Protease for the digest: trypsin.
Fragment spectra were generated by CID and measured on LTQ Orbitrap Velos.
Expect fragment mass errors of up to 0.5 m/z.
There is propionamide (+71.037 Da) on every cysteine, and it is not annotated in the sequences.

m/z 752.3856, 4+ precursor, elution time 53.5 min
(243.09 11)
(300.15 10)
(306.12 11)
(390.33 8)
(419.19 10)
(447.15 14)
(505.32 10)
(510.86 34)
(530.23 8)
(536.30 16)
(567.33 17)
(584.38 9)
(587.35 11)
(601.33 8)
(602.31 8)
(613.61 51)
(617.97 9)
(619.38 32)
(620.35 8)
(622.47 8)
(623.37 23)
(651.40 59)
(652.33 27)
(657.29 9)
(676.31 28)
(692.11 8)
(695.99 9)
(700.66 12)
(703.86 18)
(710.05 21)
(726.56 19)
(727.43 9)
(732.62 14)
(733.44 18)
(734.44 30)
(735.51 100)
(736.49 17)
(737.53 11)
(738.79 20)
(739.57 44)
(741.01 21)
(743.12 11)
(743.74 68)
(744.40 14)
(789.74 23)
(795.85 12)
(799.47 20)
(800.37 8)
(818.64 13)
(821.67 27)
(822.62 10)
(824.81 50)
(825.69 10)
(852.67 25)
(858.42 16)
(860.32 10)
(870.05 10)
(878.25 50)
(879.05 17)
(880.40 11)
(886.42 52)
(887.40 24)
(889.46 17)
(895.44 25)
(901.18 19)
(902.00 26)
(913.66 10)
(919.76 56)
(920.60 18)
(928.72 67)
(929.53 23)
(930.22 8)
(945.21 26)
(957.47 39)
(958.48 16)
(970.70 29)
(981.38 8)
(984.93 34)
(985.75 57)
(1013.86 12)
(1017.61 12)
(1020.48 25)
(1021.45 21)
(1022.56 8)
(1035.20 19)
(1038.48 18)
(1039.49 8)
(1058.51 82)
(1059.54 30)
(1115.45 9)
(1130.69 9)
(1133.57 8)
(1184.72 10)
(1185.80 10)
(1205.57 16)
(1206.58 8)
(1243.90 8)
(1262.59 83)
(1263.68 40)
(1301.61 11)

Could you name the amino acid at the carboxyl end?
Arginine [R].

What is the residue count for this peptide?
The peptide is 26 residues long.

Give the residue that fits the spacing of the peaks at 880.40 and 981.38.
The two peaks differ by 100.98; this matches threonine (T), residue mass 101.05.

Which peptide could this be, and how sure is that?
RLQEQLSESIKPTMITIGTEQSTEMR (near certain)

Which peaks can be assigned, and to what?
306.12 -> y2, 536.30 -> y4, 619.38 -> b16^3, 623.37 -> y5, 799.47 -> y14^2, 821.67 -> b14^2, 824.81 -> b22^3, 878.25 -> b15^2, 880.40 -> y7, 928.72 -> b16^2, 981.38 -> y8, 984.93 -> b17^2, 1013.86 -> b18^2, 1020.48 -> y9-H2O, 1038.48 -> y9, 1039.49 -> y9 M+1, 1133.57 -> y10-H2O, 1184.72 -> b10

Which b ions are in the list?
b10, b14, b15, b16, b17, b18 and b22.

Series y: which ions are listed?
y2, y4, y5, y7, y8, y9 and y14.

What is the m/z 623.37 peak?
Peak at m/z 623.37, assigned y5: the last 5 residues (STEMR), charge 1+.